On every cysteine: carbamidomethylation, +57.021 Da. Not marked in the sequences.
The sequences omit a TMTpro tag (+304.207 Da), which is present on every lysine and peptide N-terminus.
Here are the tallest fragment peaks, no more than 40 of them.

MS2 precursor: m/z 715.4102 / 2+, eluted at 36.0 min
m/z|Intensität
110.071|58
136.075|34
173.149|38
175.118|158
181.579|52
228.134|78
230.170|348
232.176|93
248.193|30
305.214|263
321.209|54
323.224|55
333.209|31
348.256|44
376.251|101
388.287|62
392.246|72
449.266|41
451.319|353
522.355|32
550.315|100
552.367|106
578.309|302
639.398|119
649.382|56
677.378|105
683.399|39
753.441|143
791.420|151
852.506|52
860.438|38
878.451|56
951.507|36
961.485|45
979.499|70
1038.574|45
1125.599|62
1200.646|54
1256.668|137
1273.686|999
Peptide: SGEVNSTK - high, 99%
PTMs: only the fixed ones
Matched intensity: 46%
Bonds covered: 7 of 7
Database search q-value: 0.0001
From protein: MKIAA3013 protein (Scaf11, Q6ZPE9)
Protein positions: 1425-1432
Organism: Mus musculus
Precursor neutral mass: 1428.806 Da
Stretches of unproven order: none
Peak identities: y1+ (451.319), y2+ (552.367), y3+ (639.398), y4+ (753.441), y5+ (852.506), y7+ (1038.574), b1+ (392.246), b2+ (449.266), b3+ (578.309), b4+ (677.378), b5+ (791.420), b6+ (878.451), b7+ (979.499), b6-H2O+ (860.438), b7-H2O+ (961.485), a3+ (550.315), a4+ (649.382), a7+ (951.507), whole tag (305.214)

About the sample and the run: The sample originates from Mus musculus. Sample details: material: chondrocytes; extract: total protein (unenriched); fraction: 12. enzyme=trypsin. Measured on Orbitrap Fusion Lumos.